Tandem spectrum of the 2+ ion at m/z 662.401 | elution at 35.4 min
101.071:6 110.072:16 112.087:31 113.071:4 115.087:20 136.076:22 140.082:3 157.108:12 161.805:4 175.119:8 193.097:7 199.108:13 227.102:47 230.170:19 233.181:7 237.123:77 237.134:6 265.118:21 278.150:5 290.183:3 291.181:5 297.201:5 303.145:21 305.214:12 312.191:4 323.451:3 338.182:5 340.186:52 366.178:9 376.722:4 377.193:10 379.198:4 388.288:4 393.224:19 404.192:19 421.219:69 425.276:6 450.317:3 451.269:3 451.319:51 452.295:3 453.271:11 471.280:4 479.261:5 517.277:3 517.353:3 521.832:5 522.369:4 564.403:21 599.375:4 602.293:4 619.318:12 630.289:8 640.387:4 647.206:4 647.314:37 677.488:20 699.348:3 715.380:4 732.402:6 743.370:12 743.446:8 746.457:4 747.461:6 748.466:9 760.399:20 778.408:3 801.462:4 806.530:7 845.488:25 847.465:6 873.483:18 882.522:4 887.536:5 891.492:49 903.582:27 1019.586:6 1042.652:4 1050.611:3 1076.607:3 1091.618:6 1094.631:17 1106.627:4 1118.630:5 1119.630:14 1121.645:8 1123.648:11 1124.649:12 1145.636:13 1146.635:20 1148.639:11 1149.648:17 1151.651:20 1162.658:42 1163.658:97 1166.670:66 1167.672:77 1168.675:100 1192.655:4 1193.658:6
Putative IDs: {"TYRPELIK[+304.2071]": 0.99}
Mods: a TMTpro tag on K8 | Molecular formula: C55[13C]7H103N13[15N]2O16 | Bond coverage: 6 of 7 | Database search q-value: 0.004 | Protein: D-aminoacyl-tRNA deacylase 1 (DTD1, Q8TEA8) | Residues: 116-123 | Precursor neutral mass: 1322.787 Da | Residues whose order the peaks leave open: T1-Y2
Ion assignments:
ion	m/z
y1	451.319
y2	564.403
y3	677.488
y4	806.530
y5	903.582
y5++	452.295
b2	265.118
b3	421.219
b5	647.314
b6	760.399
b7	873.483
y6-NH3	1042.652
y6-NH3++	521.832
b3-NH3	404.192
b5-NH3	630.289
b6-NH3	743.370
a2	237.123
a3	393.224
a5	619.318
a6	732.402
a7	845.488
int(PEL)	340.186
int(PELI)	453.271
Imm-R-NH3	112.087
Imm-Y	136.076
cleaved tag	305.214

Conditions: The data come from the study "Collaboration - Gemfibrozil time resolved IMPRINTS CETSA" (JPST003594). Origin (species): Homo sapiens. Sample conditions: strain: PC3; fraction: 7. Protease for the digest: trypsin. Spectra were acquired by HCD fragmentation; the instrument was Q Exactive.